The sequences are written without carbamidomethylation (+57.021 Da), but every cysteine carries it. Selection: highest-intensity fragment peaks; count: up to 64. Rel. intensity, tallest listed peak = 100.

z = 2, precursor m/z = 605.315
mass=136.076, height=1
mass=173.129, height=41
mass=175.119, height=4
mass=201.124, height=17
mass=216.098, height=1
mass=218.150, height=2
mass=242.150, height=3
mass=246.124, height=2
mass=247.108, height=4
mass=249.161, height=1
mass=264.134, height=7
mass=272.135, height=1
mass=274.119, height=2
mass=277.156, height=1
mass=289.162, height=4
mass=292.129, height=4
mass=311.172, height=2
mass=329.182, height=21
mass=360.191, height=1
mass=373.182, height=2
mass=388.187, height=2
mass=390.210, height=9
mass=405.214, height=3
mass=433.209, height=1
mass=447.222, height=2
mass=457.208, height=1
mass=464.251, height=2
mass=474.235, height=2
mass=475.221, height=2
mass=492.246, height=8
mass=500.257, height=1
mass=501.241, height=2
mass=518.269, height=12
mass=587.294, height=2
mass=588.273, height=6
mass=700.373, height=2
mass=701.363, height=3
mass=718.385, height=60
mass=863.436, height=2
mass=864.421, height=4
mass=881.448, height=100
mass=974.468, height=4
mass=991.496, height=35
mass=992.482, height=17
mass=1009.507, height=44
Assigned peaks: 175.119 is y1 +R, 289.162 is y2 +N, 390.210 is y3 +T, 518.269 is y4 +Q, 718.385 is y6 +LS, 881.448 is y7 +Y, 1009.507 is y8 +Q, 201.124 is b2 +SL, 329.182 is b3 +Q, 492.246 is b4 +Y, 272.135 is y2-NH3, 373.182 is y3-NH3, 500.257 is y4-H2O, 501.241 is y4-NH3, 587.294 is y5-H2O, 588.273 is y5-NH3, 700.373 is y6-H2O, 701.363 is y6-NH3, 863.436 is y7-H2O, 864.421 is y7-NH3, 991.496 is y8-H2O, 992.482 is y8-NH3, 311.172 is b3-H2O, 474.235 is b4-H2O, 475.221 is b4-NH3, 173.129 is a2, 464.251 is a4, 216.098 is int. SQ, 242.150 is int. LQ, 249.161 is int. YL-CO, 264.134 is int. QY-CO, 277.156 is int. YL, 292.129 is int. QY, 405.214 is int. LQY, 136.076 is immonium Y
Likeliest peptide: SLQYLSQTNR
Certainty: 0.99
Monoisotopic mass: 1208.6149 Da | Share of listed intensity explained: 95% | Bonds covered: 7 of 9 | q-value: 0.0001 | Source protein: Cytoplasmic aconitate hydratase (LOC113491646, A0A7E5V8A9) | Location: 319-328 | Taxon: Trichoplusia ni | Observed mass: 1208.615 Da

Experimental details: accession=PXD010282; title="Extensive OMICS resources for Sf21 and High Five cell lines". Species in the dataset: Spodoptera frugiperda and Trichoplusia ni. Digestion protease: trypsin. Peaks come from MaxQuant's processed lists, in which most multiply charged fragments are given as 1+.